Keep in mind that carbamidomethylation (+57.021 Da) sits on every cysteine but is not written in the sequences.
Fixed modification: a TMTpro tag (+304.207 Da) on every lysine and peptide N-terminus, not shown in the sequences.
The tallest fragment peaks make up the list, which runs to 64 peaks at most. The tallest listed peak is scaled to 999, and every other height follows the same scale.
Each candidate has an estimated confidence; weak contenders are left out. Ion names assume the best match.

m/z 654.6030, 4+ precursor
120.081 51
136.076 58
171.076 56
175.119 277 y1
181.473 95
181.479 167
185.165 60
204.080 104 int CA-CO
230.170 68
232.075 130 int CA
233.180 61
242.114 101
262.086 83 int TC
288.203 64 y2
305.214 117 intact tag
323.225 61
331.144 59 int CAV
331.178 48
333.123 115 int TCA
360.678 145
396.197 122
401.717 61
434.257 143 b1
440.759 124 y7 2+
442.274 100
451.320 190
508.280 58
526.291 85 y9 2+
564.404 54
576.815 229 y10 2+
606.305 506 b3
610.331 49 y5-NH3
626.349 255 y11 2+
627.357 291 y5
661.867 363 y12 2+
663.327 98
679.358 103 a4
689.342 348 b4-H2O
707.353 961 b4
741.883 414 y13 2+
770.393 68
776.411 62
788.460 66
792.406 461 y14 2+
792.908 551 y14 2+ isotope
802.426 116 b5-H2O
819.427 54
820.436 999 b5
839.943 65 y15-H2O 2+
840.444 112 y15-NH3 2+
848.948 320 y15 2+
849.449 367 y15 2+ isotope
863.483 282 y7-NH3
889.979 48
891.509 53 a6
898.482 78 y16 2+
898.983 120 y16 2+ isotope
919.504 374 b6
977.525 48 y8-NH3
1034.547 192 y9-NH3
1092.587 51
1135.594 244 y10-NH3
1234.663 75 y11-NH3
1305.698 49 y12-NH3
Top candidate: EGDTLVLTCAVTGNPRPNQIR - 99%
Elemental formula: C104[13C]7H188N32[15N]2O36S
Monoisotopic mass: 2614.3822 Da
Explained intensity: 82%
Bond coverage: 15 of 20
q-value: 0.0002
Order not fixed by the main ion series: G2-D3, G13-N14, P15-R16, P17-Q19

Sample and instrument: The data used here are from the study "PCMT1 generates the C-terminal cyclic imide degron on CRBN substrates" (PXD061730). Species listed for the study: Homo sapiens and Mus musculus. Sample details: run type: fraction series; material: hippocampus; tmt channels: wild type and Crbn knockout mice (4 each); fraction: 10. For digestion, trypsin was used. Run on Orbitrap Eclipse, fragmented with HCD.